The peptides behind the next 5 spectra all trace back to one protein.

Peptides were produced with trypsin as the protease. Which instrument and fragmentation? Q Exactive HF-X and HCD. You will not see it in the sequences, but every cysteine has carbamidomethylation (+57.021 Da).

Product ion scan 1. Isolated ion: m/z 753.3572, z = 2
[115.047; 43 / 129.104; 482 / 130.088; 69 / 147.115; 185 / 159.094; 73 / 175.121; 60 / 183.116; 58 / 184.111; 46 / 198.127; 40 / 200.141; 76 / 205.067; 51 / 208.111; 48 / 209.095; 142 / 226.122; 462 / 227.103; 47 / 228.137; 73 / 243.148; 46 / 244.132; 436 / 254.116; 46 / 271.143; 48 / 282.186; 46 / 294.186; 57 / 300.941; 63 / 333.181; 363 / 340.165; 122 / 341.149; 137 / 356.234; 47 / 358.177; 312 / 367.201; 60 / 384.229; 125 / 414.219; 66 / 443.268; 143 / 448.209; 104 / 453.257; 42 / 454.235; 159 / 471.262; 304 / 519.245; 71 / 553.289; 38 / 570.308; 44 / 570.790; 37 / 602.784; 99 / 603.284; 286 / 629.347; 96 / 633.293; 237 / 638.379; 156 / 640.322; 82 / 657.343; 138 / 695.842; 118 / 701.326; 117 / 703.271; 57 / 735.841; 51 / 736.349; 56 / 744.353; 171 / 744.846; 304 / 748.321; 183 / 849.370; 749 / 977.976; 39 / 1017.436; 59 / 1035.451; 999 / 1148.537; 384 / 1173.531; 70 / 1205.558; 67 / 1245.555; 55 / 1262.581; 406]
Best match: DKNLWTDNADGEK, 99%
Ions assigned:
m/z 129.10: y1-H2O
m/z 130.09: y1-NH3
m/z 147.12: y1
m/z 159.09: immonium W
m/z 200.14: int NL-CO
m/z 226.12: b2-H2O
m/z 227.10: b2-NH3
m/z 228.14: int NL
m/z 243.15: int KN
m/z 244.13: b2
m/z 333.18: y3
m/z 340.17: b3-H2O
m/z 341.15: b3-NH3
m/z 356.23: int KNL
m/z 358.18: b3
m/z 414.22: int NLW
m/z 443.27: a4
m/z 448.21: y4
m/z 454.24: b4-NH3
m/z 471.26: b4
m/z 519.25: y5
m/z 629.35: a5
m/z 633.29: y6
m/z 640.32: b5-NH3
m/z 657.34: b5
m/z 695.84: y12(2+)
m/z 744.35: prec-H2O(2+)
m/z 744.85: prec-NH3(2+)
m/z 748.32: y7
m/z 849.37: y8
m/z 1017.44: y9-H2O
m/z 1035.45: y9
m/z 1148.54: y10
m/z 1173.53: b10
m/z 1245.56: y11-NH3
m/z 1262.58: y11

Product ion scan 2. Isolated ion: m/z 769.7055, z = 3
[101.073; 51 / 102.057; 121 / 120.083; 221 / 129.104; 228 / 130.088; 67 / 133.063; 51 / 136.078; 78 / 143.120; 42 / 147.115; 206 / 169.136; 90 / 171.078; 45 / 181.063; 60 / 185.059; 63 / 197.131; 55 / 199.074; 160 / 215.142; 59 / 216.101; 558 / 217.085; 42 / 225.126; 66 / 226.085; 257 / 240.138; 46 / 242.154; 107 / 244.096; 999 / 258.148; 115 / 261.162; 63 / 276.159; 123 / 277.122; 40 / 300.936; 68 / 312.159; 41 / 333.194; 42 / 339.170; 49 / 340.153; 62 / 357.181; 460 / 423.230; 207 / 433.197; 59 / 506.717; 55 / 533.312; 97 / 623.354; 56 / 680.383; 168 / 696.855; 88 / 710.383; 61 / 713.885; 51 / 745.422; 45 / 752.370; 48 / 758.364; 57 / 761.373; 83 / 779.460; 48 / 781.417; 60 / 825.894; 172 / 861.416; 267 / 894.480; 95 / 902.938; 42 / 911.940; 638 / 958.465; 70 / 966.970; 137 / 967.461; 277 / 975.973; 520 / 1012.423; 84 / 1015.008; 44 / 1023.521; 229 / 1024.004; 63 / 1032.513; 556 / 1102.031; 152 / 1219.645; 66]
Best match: NELQTAEEYREYASSIFEK, 99%
Ions assigned:
m/z 101.07: immonium Q
m/z 102.06: immonium E
m/z 120.08: immonium F
m/z 129.10: y1-H2O
m/z 130.09: y1-NH3
m/z 136.08: immonium Y
m/z 147.12: y1
m/z 216.10: a2
m/z 226.09: b2-H2O
m/z 242.15: int LQ
m/z 244.10: b2
m/z 258.15: y2-H2O
m/z 261.16: int IF
m/z 276.16: y2
m/z 277.12: int FE
m/z 339.17: b3-H2O
m/z 340.15: b3-NH3
m/z 357.18: b3
m/z 423.23: y3
m/z 623.35: y5
m/z 696.86: y11(2+)
m/z 710.38: y6
m/z 752.37: y12-H2O(2+)
m/z 761.37: y12(2+)
m/z 781.42: y7
m/z 825.89: y13(2+)
m/z 861.42: y14(2+)
m/z 902.94: y15-H2O(2+)
m/z 911.94: y15(2+)
m/z 966.97: y16-H2O(2+)
m/z 967.46: y16-NH3(2+)
m/z 975.97: y16(2+)
m/z 1024.00: y17-NH3(2+)
m/z 1032.51: y17(2+)

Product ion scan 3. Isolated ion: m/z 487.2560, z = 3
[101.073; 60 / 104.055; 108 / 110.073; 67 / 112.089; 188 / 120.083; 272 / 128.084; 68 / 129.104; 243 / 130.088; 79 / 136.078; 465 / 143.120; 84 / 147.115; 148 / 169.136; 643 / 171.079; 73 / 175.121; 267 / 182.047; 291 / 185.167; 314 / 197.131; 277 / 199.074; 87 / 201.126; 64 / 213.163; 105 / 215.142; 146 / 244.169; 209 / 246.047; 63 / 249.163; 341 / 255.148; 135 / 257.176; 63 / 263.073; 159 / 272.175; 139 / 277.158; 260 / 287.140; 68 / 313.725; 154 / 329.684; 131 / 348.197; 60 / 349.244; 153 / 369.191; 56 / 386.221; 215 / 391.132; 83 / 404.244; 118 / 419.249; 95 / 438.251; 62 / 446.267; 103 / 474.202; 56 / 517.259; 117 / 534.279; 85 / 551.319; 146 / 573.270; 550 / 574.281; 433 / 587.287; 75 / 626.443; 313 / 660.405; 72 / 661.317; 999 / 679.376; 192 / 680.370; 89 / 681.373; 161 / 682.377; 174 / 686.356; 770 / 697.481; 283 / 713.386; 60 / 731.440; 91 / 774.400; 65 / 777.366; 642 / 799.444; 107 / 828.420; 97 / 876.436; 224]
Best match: VSRDDLISGMNPR, 99%
Ions assigned:
m/z 104.06: immonium M
m/z 112.09: immonium R-NH3
m/z 175.12: y1
m/z 255.15: y2-NH3
m/z 272.18: y2
m/z 287.14: b5(2+)
m/z 369.19: y3-NH3
m/z 386.22: y3
m/z 474.20: int SRDD
m/z 517.26: y4
m/z 573.27: b5
m/z 574.28: y5
m/z 661.32: y6
m/z 686.36: b6
m/z 774.40: y7
m/z 799.44: b7

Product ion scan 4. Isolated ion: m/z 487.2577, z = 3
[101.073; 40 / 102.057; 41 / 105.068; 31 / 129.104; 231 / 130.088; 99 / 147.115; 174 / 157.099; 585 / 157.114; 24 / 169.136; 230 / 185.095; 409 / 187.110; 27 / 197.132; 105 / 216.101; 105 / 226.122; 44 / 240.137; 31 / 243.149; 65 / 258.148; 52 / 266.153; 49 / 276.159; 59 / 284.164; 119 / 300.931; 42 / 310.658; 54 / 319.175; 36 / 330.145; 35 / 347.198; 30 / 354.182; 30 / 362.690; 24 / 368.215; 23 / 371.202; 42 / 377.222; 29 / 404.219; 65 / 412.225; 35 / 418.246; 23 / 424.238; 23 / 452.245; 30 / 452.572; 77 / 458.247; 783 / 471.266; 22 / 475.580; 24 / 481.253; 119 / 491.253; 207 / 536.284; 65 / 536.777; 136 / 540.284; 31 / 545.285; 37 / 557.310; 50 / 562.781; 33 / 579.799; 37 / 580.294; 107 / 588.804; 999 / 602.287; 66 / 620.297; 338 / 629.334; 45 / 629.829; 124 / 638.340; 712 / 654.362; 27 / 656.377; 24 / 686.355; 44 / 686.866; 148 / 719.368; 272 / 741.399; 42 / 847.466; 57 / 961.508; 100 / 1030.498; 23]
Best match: SPVSQNKVESGAEK, 99%
Ions assigned:
m/z 101.07: immonium Q
m/z 102.06: immonium E
m/z 129.10: y1-H2O
m/z 130.09: y1-NH3
m/z 147.12: y1
m/z 157.10: a2
m/z 169.14: int PV-CO
m/z 185.10: b2
m/z 187.11: int VS
m/z 197.13: int PV
m/z 216.10: int SQ
m/z 243.15: int NK
m/z 258.15: y2-H2O
m/z 266.15: b3-H2O
m/z 276.16: y2
m/z 284.16: b3
m/z 330.15: int SQN
m/z 347.20: y3
m/z 362.69: b7-NH3(2+)
m/z 371.20: b7(2+)
m/z 404.22: y4
m/z 412.23: b8-NH3(2+)
m/z 424.24: y8(2+)
m/z 458.25: y13(3+)
m/z 471.27: int NKVE
m/z 481.25: y9(2+)
m/z 491.25: y5
m/z 536.28: y10-H2O(2+)
m/z 536.78: y10-NH3(2+)
m/z 545.29: y10(2+)
m/z 579.80: y11-H2O(2+)
m/z 580.29: y11-NH3(2+)
m/z 588.80: y11(2+)
m/z 602.29: y6-H2O
m/z 620.30: y6
m/z 629.33: y12-H2O(2+)
m/z 629.83: y12-NH3(2+)
m/z 638.34: y12(2+)
m/z 654.36: int PVSQNK
m/z 686.87: y13(2+)
m/z 719.37: y7
m/z 741.40: b7
m/z 847.47: y8
m/z 961.51: y9

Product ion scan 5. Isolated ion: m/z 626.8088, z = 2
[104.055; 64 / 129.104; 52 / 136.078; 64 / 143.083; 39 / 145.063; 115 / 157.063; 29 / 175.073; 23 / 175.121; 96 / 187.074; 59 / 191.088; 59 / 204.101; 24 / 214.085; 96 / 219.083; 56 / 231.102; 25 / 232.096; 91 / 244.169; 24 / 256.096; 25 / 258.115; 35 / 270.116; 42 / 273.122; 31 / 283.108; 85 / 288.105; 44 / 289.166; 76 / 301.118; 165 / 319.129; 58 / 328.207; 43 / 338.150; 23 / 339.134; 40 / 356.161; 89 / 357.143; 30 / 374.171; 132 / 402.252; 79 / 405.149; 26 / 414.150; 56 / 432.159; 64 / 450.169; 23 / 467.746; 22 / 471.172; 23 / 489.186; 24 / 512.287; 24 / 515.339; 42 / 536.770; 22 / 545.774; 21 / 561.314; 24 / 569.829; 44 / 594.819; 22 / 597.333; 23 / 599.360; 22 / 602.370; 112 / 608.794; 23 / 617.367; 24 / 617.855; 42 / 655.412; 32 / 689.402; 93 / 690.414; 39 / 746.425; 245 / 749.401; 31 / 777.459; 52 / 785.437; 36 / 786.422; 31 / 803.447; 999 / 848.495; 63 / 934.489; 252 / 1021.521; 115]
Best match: SGSSMGGSSLLNR, 99%
Ions assigned:
m/z 104.06: immonium M
m/z 145.06: b2
m/z 157.06: int SS-H2O
m/z 175.07: int SS
m/z 175.12: y1
m/z 191.09: int SM-CO
m/z 204.10: a3
m/z 214.09: b3-H2O
m/z 219.08: int SM
m/z 232.10: b3
m/z 289.17: y2
m/z 301.12: b4-H2O
m/z 319.13: b4
m/z 402.25: y3
m/z 432.16: b5-H2O
m/z 450.17: b5
m/z 467.75: y9(2+)
m/z 489.19: b6-H2O
m/z 515.34: y4
m/z 545.77: y11-H2O(2+)
m/z 602.37: y5
m/z 689.40: y6
m/z 746.43: y7
m/z 785.44: y8-H2O
m/z 786.42: y8-NH3
m/z 803.45: y8
m/z 934.49: y9
m/z 1021.52: y10

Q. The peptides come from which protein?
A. ATP-dependent DNA helicase (pcrA, A0AAW9K382, Carnobacterium maltaromaticum).

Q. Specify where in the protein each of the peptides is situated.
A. VSRDDLISGMNPR (2-14), NELQTAEEYREYASSIFEK (152-170), DKNLWTDNADGEK (307-319), SGSSMGGSSLLNR (657-669), SPVSQNKVESGAEK (682-695).

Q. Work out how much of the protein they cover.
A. The coverage comes to 72 of 748 residues, or 10%.